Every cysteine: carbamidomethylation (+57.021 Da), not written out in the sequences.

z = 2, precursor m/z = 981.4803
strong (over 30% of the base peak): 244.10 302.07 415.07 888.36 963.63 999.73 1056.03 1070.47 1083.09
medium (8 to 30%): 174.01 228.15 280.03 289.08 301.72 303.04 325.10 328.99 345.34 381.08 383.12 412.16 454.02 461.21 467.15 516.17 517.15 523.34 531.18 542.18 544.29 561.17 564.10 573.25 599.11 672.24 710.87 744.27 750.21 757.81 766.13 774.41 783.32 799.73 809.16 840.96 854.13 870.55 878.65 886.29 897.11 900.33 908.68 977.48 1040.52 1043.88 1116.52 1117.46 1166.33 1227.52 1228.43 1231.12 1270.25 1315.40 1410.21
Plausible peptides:
* (ac)-MQLTTTQLDNSNIDTPK, probability 99%
Molecular formula: C81H136N22O32S
Theoretical neutral mass: 1960.9412 Da
Precursor error: +2.5 ppm
Matched intensity: 30%
Organism: Trichodesmium erythraeum
Precursor neutral mass: 1960.946 Da
Annotation: y2 = 244.10, y5 = 573.25, y7 = 774.41, y8 = 888.36, y10 = 1116.52, b1 = 174.01, b2 = 302.07, b3 = 415.07, b4 = 516.17, y11-NH3 = 1227.52, y10 iso1 = 1117.46, y11-NH3 iso1 = 1228.43

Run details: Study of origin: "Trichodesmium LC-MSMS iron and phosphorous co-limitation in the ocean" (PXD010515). Biological source: Trichodesmium erythraeum IMS101. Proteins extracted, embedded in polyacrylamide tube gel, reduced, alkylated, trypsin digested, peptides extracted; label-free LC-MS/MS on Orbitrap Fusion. Recorded for this sample: strain: IMS101. The proteins were cleaved with trypsin. Acquired on Orbitrap Fusion. Fragment m/z values are accurate only to about 0.5.